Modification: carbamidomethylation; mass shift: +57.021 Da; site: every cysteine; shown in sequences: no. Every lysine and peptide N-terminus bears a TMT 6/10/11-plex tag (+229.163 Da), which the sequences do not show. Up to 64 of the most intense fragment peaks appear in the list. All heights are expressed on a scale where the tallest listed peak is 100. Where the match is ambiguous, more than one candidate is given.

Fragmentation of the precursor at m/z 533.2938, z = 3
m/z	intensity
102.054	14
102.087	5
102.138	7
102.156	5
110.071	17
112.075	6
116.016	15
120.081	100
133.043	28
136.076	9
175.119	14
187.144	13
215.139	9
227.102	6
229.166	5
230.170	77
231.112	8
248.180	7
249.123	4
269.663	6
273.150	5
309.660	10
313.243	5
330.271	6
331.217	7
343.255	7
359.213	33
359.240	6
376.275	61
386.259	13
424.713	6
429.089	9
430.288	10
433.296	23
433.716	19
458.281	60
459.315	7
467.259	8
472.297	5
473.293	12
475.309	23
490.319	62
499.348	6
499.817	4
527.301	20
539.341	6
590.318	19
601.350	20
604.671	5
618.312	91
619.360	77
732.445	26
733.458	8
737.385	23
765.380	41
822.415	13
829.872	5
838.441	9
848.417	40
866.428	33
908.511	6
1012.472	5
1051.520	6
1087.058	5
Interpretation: EVCFTIENK - 0.99
Elemental formula: C65[13C]8H118N14[15N]2O21S
Monoisotopic mass: 1596.8587 Da
Error: +0.5 ppm
Bonds covered: 8 of 8
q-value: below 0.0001
Protein: Staphylococcal nuclease domain-containing protein 1 (Snd1, Q66X93)
Neutral mass: 1596.860 Da
Residues the ladder does not order: none
Explained peaks: 376.275 is y1, 490.319 is y2, 619.360 is y3, 732.445 is y4, 359.213 is b1, 458.281 is b2, 618.312 is b3, 765.380 is b4, 866.428 is b5, 473.293 is y2-NH3, 601.350 is y3-H2O, 848.417 is b5-H2O, 331.217 is a1, 430.288 is a2, 590.318 is a3, 737.385 is a4, 187.144 is int(TI-CO), 215.139 is int(TI), 231.112 is int(FT-H2O), 249.123 is int(FT), 102.054 is immonium E, 120.081 is immonium F, 133.043 is immonium C(cam), 230.170 is cleaved tag

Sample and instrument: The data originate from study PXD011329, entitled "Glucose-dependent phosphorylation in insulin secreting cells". Sample: Rattus norvegicus. Sample conditions: strain: INS-1E; material: cell lysate; medium: Krebs-Ringer bicarbonate HEPES buffer; multiplexed conditions: high glucose 16.7 mM and low glucose 2.5 mM at 5, 30 and 60 min. Digestion protease: trypsin. Measured on LTQ Orbitrap Elite.